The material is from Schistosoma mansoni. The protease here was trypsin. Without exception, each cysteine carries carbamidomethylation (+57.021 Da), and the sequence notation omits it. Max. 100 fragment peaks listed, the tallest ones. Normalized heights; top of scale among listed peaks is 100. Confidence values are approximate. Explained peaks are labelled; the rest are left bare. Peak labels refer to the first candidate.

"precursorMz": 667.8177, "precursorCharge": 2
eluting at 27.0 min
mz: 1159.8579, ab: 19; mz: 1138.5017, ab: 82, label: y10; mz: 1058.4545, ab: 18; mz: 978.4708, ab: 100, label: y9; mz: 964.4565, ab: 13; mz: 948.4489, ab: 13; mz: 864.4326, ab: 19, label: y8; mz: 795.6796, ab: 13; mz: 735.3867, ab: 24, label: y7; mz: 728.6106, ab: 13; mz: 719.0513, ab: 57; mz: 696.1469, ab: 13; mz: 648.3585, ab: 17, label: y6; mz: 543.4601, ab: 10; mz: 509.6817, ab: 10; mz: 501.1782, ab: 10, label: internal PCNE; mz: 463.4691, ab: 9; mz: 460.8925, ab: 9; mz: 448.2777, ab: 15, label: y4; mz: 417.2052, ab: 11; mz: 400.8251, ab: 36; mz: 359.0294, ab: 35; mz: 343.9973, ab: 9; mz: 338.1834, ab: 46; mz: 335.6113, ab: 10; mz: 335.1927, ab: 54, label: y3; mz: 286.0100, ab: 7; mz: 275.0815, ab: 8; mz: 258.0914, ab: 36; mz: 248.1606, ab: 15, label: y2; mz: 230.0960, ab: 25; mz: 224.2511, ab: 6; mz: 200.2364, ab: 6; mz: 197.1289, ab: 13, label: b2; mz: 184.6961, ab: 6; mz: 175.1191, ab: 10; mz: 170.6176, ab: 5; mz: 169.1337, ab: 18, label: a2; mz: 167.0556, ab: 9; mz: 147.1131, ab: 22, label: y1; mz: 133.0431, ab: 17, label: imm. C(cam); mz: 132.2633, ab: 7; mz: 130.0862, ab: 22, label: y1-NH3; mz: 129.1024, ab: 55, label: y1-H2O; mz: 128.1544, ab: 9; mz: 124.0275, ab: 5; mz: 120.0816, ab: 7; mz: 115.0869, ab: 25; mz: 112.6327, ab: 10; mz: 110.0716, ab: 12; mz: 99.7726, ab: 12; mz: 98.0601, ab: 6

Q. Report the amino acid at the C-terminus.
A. Lysine, K.

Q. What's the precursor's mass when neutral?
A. 1333.621 Da [(m/z − 1.00728) × 2].

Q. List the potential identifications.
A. VPCNESEALSTK [99%]

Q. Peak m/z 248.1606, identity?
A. Identity of m/z 248.1606: y2 - the last 2 residues (TK), charge 1+.